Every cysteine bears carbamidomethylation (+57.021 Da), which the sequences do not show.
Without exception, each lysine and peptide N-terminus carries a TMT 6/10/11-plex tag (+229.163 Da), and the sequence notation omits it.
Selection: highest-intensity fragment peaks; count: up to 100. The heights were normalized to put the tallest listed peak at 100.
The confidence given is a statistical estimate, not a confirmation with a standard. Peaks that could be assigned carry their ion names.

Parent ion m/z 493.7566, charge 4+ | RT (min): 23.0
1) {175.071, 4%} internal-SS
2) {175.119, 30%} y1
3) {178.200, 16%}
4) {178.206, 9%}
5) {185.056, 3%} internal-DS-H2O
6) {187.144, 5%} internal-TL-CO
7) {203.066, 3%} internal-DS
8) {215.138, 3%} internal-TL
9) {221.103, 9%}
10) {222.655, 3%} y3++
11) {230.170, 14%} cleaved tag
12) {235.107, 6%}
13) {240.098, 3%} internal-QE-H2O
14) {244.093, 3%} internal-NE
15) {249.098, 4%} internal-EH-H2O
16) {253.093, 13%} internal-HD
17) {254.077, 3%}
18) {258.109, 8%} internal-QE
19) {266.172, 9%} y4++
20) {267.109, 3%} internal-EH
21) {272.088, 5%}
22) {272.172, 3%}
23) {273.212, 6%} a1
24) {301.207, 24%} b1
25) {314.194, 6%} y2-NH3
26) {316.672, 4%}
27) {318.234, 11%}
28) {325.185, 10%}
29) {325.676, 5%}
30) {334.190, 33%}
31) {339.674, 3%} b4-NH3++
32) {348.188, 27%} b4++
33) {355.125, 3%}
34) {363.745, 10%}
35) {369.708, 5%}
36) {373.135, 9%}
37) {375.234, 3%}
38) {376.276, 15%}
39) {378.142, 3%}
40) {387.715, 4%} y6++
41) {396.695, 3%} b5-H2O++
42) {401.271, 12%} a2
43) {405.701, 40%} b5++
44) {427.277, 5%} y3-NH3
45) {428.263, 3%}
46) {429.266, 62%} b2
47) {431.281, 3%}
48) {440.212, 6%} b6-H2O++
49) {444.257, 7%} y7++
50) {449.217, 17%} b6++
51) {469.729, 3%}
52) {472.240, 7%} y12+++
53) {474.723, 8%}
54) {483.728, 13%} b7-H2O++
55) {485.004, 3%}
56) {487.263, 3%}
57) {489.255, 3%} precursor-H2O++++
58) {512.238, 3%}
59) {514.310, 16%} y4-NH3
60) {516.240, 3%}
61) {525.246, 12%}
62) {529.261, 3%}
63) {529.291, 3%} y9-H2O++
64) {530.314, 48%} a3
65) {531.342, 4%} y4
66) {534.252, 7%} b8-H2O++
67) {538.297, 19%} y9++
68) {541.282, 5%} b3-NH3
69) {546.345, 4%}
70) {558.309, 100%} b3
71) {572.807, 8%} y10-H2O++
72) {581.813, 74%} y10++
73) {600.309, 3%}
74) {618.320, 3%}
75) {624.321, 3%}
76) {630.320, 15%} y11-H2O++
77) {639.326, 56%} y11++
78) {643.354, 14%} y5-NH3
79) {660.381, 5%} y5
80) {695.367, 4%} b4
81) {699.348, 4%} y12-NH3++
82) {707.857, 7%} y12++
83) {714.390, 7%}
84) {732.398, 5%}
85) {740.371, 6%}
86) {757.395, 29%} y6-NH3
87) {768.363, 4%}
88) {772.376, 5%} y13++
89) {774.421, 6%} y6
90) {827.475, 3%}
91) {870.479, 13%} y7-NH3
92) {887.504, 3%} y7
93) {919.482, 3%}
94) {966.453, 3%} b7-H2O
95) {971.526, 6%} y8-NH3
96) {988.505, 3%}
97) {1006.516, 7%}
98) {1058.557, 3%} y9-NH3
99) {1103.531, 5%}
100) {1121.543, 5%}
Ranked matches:
  AQEHDSSTLNESIRR [firm]
Chemical formula: C77[13C]4H135N26[15N]O30 | Calculated monoisotopic mass: 1970.9973 Da | Precursor mass error: +0.0 ppm | Bonds covered: 12 of 14 | Protein: Protein YIPF6 (Yipf6, Q8BR70) | Taxon: Mus musculus | Precursor neutral mass: 1970.997 Da | Order taken from the database: S7-T8, I13-R14

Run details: Sample: Mus musculus. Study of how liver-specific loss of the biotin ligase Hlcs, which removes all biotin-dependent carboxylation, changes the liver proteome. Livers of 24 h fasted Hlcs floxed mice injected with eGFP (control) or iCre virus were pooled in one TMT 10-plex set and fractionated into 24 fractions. Conditions of this sample: run type: fraction series; material: liver; genotype: Hlcs floxed; time: 24 h fasted; tmt mix: eGFP-injected control and iCre-injected Hlcs liver knockout; fraction: 4. The digestion used trypsin. Fragmentation: HCD; instrument: Orbitrap Fusion Lumos.